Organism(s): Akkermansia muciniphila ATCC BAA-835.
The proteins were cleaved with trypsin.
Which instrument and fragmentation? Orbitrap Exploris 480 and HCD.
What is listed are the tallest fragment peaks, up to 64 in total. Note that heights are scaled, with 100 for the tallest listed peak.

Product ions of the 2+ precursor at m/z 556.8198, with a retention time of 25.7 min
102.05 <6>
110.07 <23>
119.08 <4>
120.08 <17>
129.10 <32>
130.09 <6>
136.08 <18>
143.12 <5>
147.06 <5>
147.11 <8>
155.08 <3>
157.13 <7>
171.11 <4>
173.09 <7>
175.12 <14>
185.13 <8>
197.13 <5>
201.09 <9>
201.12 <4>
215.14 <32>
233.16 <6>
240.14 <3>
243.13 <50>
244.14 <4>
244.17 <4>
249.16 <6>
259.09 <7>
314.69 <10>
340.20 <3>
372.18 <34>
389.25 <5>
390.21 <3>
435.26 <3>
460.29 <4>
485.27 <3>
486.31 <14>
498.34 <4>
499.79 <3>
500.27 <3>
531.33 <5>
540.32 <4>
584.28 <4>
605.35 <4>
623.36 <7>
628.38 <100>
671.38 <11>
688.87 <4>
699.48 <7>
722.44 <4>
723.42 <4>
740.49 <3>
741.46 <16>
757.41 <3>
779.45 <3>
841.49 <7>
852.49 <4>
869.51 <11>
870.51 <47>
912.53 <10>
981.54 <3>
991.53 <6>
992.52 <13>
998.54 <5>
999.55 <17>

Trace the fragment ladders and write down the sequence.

Precursor record: m/z 556.8198 | charge 2+ | neutral mass 1111.625 Da.

From a start of water plus a proton (19.018), the y ions read from the C-terminal end:
y1 175.12: +156.10 = R
y3 389.25: +214.13 = perhaps L/I + T (order unknown)
y4 460.29: +71.04 = A
y5 531.33: +71.04 = A
y6 628.38: +97.05 = P
y7 741.46: +113.08 = L/I
y8 870.51: +129.05 = E
y9 999.55: +129.04 = E
MH+ exceeds the last y ion by 113.08, corresponding to L/I

From a start of one proton (1.007), the b ions read from the N-terminal end:
b2 243.13: +242.12 = perhaps E + L/I, or K + N (order unknown)
b3 372.18: +129.05 = E
b4 485.27: +113.09 = L/I

Sequence with mass gaps: LEELPAA(214.13 Da)R. Any L could be I.

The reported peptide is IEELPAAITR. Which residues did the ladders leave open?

214.13 Da is IT, whose residues add up to 214.132.
Calculated mass 1111.624 Da; observed 1111.625 Da.

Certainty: 99%
Identified fragments:
175.12,y1+ +R
389.25,y3+ +IT
460.29,y4+ +A
531.33,y5+ +A
628.38,y6+ +P
314.69,y6++
741.46,y7+ +L
870.51,y8+ +E
999.55,y9+ +E
500.27,y9++
243.13,b2+ +IE
372.18,b3+ +E
485.27,b4+ +L
852.49,y8-H2O+
981.54,y9-H2O+
215.14,a2+
157.13,internal AI-CO
185.13,internal AI
240.14,internal PAA
259.09,internal EE
102.05,imm(E)